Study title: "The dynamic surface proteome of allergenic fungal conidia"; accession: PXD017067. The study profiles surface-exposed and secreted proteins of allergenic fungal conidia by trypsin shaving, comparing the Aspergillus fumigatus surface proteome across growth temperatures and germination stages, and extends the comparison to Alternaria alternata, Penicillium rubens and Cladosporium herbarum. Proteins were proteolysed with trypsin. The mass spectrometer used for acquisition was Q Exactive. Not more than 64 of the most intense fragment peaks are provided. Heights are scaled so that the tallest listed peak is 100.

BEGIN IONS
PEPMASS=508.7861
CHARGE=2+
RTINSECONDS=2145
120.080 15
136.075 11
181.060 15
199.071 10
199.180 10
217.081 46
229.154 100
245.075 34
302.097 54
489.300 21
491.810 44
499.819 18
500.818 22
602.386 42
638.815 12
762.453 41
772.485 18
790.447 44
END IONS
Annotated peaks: y5+ (489.300), y6+ (602.386), y8+ (772.485), b2+ (245.075), b3+ (302.097), a2+ (217.081)
Sequences that fit:
  DEGILAGTLK (80%)
  another sequence or form (20%)
Precursor neutral mass: 1015.558 Da